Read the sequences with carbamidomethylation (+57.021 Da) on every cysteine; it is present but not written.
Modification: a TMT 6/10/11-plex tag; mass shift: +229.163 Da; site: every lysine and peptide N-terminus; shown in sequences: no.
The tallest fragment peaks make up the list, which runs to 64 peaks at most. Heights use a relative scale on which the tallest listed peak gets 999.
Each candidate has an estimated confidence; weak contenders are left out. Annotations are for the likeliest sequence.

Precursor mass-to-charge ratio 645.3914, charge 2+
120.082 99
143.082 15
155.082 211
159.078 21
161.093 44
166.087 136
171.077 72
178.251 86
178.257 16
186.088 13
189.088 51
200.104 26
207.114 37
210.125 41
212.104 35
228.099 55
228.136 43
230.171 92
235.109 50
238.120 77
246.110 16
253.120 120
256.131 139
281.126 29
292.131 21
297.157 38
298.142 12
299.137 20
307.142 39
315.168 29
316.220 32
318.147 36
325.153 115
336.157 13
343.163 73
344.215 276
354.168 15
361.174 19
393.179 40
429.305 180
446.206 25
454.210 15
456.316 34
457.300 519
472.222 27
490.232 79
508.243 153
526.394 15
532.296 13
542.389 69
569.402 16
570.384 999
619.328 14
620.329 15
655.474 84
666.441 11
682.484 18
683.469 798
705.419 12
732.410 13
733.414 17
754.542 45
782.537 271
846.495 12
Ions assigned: 120.082: immonium F, 155.082: int. PG, 159.078: int. GT, 161.093: int. TS-CO, 166.087: y1, 171.077: int. TS-H2O, 189.088: int. TS, 228.099: int. GTS-H2O, 230.171: cleaved tag, 235.109: y2-H2O, 238.120: int. PGT-H2O, 246.110: int. GTS, 253.120: y2, 256.131: int. PGT, 316.220: a1, 336.157: y3-H2O, 343.163: int. PGTS, 344.215: b1, 354.168: y3, 393.179: y4-H2O, 429.305: a2, 457.300: b2, 490.232: y5-H2O, 508.243: y5, 542.389: a3, 570.384: b3, 655.474: a4, 666.441: b4-NH3, 683.469: b4, 754.542: a5, 782.537: b5
Candidate sequences:
1. NILIVPGTSF, probability 0.99
Chemical formula: C58[13C]4H101N12[15N]O16
Theoretical neutral mass: 1288.7594 Da
Share of listed intensity explained: 84%
Backbone bonds with an ion: 8 of 9
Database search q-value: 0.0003
Protein's organism: Desulfitobacterium hafniense
Precursor neutral mass: 1288.768 Da
Cleavage: one end was not made by the enzyme
Order not shown by the fragments: P6-G7

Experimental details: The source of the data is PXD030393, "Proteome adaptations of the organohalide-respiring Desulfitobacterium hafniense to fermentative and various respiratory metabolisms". This one is from Desulfitobacterium hafniense DCB-2. Sample conditions: strain: DCB-2; material: cells; extract: OFF-Gel peptide fraction; fraction: 07. Digestion enzyme: trypsin. Fragment spectra were generated by HCD and measured on Orbitrap Fusion Lumos.